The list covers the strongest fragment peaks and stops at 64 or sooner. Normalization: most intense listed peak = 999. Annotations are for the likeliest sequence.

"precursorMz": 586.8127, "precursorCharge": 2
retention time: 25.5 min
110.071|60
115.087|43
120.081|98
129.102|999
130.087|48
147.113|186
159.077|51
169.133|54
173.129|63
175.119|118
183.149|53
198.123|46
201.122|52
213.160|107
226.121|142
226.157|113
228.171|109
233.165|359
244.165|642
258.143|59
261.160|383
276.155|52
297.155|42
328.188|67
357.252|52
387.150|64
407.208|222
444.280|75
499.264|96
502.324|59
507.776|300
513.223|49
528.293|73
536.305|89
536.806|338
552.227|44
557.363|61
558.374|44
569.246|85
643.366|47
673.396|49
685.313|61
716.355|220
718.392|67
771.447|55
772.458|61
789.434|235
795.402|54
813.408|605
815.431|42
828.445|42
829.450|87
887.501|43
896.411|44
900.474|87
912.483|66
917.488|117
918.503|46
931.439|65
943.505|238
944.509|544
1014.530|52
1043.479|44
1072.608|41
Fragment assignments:
- 147.113: y1 +K
- 276.155: y2 +E
- 502.324: y4 +LL
- 718.392: y6 +TD
- 789.434: y7 +A
- 917.488: y8 +Q
- 1014.530: y9 +P
- 507.776: y9^2+
- 159.077: b2 +AS
- 129.102: y1-H2O
- 130.087: y1-NH3
- 258.143: y2-H2O
- 900.474: y8-NH3
- 499.264: y9-NH3^2+
Potential peptides:
#1 ASPQATDLLEK | very strong
Elemental formula: C50H85N13O19
Calculated mass: 1171.6085 Da
Error: +2.0 ppm
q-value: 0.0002
Source protein: Mitogen-activated protein kinase 13 (MAPK13, Q3T0N5)
Position in protein: 277-287
Species: Bos taurus
Order not shown by the fragments: A1-S2, T6-D7

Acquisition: Sampled organism(s): Bos taurus. Conditions of this sample: strain: Holstein; material: rumen epithelium. Digestion of the proteins employed trypsin. MS2 spectra: HCD, acquired on Q Exactive HF.